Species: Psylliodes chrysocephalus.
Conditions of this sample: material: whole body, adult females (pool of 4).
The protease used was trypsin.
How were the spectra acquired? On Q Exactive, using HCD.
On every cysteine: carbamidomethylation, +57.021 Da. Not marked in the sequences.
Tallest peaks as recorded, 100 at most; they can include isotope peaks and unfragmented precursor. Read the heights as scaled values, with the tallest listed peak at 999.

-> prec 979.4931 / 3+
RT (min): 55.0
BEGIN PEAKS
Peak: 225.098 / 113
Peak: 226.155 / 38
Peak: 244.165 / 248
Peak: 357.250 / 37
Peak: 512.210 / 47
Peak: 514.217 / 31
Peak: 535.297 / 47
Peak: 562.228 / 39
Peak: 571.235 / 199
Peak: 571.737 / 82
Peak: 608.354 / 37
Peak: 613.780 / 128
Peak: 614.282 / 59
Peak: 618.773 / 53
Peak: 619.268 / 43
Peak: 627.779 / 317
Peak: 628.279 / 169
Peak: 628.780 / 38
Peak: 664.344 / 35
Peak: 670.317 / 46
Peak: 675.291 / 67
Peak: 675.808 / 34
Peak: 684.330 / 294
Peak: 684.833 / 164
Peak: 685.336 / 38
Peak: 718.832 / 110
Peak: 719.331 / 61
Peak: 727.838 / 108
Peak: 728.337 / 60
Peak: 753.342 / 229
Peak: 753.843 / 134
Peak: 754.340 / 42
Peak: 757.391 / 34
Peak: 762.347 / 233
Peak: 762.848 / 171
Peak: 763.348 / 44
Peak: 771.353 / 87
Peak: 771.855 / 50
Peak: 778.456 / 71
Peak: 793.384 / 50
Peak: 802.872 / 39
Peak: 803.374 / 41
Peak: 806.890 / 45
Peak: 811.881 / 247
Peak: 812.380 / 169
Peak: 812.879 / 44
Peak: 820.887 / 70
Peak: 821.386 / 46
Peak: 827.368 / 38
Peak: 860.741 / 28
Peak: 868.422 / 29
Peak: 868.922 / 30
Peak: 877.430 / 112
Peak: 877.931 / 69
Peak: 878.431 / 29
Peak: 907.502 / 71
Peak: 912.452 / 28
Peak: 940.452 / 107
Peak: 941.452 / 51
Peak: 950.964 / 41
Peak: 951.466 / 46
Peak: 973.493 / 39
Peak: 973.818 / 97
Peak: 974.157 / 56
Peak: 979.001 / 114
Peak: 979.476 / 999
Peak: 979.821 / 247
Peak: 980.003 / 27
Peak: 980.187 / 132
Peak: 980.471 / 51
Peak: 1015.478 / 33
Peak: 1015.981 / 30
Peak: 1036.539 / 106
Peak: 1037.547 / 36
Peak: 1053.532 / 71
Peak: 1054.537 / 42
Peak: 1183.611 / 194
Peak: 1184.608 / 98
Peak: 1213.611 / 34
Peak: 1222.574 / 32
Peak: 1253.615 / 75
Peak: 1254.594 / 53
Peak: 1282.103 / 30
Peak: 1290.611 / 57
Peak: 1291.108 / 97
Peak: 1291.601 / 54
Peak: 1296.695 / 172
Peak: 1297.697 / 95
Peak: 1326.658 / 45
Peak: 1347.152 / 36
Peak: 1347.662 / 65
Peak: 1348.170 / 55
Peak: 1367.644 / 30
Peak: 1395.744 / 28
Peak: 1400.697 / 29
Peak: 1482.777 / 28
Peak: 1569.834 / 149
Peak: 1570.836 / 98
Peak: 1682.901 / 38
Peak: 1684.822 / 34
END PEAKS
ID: HSSAEYHTNNLLSSVLFEEGINHIPK
Confidence: 99%
Monoisotopic mass: 2935.4464 Da
Precursor error: +3.8 ppm
Intensity explained: 63%
Bond coverage: 16 of 25
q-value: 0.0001
From protein: Uncharacterized protein (PSYICH_LOCUS14928, A0A9P0GMS7)
Protein positions: 724-749
Organism: Psylliodes chrysocephalus
Stretches of unproven order: H1-S2, S3-E5, Y6-N9, G20-I21, N22-H23, P25-K26
Peak annotations: b2 (225.098) | y2-H2O (226.155) | y2 (244.165) | y3 (357.250) | b5 (512.210) | b9++ (514.217) | b10-H2O++ (562.228) | b10++ (571.235) | b10++ M+1 (571.737) | y5 (608.354) | b11-H2O++ (618.773) | b11++ (627.779) | b11++ M+1 (628.279) | b11++ M+2 (628.780) | b12-NH3++ (675.808) | b12++ (684.330) | b12++ M+1 (684.833) | b12++ M+2 (685.336) | b13-H2O++ (718.832) | b13-H2O++ M+1 (719.331) | b13++ (727.838) | b13++ M+1 (728.337) | b14-H2O++ (762.347) | b14-H2O++ M+1 (762.848) | b14-H2O++ M+2 (763.348) | b14++ (771.353) | b14++ M+1 (771.855) | y7 (778.456) | b15-H2O++ (811.881) | b15-H2O++ M+1 (812.380) | b15-H2O++ M+2 (812.879) | b15++ (820.887) | b15++ M+1 (821.386) | b16-H2O++ (868.422) | b16-H2O++ M+1 (868.922) | b16++ (877.430) | b16++ M+1 (877.931) | b16++ M+2 (878.431) | y8 (907.502) | b17++ (950.964) | b17++ M+1 (951.466) | precursor-H2O+++ (973.493) | precursor-NH3+++ (973.818) | precursor-NH3+++ M+1 (974.157) | b18++ (1015.478) | b18++ M+1 (1015.981) | y9 (1036.539) | y9 M+1 (1037.547) | y10 (1183.611) | y10 M+1 (1184.608) | b23++ (1290.611) | b23++ M+1 (1291.108) | b23++ M+2 (1291.601) | y11 (1296.695) | y11 M+1 (1297.697) | b24++ (1347.152) | y24-H2O++ (1347.662) | y24-H2O++ M+1 (1348.170) | b12 (1367.644) | y12 (1395.744) | y13 (1482.777) | y14 (1569.834) | y14 M+1 (1570.836) | y15 (1682.901)